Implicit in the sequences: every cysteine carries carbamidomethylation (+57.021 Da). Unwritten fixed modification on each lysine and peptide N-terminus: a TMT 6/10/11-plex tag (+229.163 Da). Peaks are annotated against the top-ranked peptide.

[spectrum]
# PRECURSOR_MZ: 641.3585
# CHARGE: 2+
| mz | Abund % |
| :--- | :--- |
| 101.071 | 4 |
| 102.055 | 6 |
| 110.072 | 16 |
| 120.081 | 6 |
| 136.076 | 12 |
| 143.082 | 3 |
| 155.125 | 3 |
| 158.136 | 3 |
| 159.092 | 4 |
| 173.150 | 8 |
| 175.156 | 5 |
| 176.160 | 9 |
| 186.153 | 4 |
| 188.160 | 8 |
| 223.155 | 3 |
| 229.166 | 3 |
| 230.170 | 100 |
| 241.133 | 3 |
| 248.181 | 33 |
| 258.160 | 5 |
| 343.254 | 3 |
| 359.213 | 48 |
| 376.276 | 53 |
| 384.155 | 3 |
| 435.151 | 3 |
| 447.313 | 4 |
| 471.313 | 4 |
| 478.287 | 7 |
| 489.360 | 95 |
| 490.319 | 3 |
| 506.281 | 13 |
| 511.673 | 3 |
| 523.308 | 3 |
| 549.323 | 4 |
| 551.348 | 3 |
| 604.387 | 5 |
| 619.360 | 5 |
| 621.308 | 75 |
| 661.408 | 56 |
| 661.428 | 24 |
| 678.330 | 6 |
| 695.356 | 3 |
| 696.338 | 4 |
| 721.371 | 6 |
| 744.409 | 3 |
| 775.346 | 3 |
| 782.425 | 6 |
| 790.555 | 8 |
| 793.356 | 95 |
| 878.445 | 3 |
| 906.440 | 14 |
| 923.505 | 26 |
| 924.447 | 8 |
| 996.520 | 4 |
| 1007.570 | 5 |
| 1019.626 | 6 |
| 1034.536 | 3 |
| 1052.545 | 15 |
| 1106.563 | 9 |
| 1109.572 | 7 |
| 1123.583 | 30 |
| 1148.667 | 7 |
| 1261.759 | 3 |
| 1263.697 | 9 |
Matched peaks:
m/z 102.06: imm(E)
m/z 120.08: imm(F)
m/z 230.17: cleaved tag
m/z 359.21: b1
m/z 376.28: y1
m/z 435.15: int(FDGD)
m/z 478.29: a2
m/z 489.36: y2
m/z 506.28: b2
m/z 604.39: y3
m/z 621.31: b3
m/z 661.41: y4
m/z 678.33: b4
m/z 775.35: b5-H2O
m/z 793.36: b5
m/z 878.45: a6
m/z 906.44: b6
m/z 923.51: y6
Best candidate: EFDGDIK
Match probability: 99%
Mods: only the fixed ones
Explained intensity: 66%
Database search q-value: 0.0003
Precursor neutral mass: 1280.702 Da
Order taken from the database: none

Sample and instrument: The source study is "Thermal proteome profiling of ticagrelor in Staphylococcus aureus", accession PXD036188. The sample is from Staphylococcus aureus. Two-dimensional thermal proteome profiling (temperature and ticagrelor concentration) was used to find proteins whose stability or abundance changes when Staphylococcus aureus lysate or live cells are exposed to the antiplatelet drug ticagrelor. This was part of a study of drug combinations in Gram-positive bacteria, where ticagrelor synergised with cationic antibiotics. Sample details: tmt mix: ticagrelor doses and temperatures (2D thermal proteome profiling). Digestion: trypsin. Acquisition instrument: Q Exactive.